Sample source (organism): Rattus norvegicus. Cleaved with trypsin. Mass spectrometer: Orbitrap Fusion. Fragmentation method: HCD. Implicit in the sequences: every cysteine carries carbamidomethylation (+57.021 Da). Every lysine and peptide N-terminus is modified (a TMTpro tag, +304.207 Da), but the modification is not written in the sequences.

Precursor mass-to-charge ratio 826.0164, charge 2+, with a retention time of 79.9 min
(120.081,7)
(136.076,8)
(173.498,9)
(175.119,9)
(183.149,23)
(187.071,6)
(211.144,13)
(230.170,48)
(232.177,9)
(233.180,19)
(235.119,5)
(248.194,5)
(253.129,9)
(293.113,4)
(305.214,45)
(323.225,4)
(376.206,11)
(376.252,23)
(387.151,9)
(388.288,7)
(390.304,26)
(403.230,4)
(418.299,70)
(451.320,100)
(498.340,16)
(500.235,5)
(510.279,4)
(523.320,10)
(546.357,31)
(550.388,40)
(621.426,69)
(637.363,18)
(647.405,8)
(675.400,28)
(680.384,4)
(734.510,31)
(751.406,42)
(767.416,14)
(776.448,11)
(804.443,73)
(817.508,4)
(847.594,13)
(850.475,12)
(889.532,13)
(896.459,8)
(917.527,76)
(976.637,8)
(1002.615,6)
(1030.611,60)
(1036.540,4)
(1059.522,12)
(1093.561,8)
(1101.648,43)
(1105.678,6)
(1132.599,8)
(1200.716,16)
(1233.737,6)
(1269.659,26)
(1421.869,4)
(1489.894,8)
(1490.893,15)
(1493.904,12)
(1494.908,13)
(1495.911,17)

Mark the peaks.
451.320: y1+
550.388: y2+
621.426: y3+
734.510: y4+
847.594: y5+
976.637: y6+
1105.678: y7+
1233.737: y8+
418.299: b1+
546.357: b2+
675.400: b3+
804.443: b4+
917.527: b5+
1030.611: b6+
1101.648: b7+
1200.716: b8+
390.304: a1+
647.405: a3+
776.448: a4+
889.532: a5+
1002.615: a6+
817.508: precursor-NH3++
387.151: int QEE
500.235: int QEEL
305.214: tag ion

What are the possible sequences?
#1 LQEELIAVK - 0.99

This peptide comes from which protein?
Ecotropic viral integration site 5 (Evi5, A0A8I5ZM01), residues 595 to 603.

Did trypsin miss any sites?
None.

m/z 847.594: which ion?
m/z 847.594 is due to y5+, that is, the last 5 residues (LIAVK), charge 1+.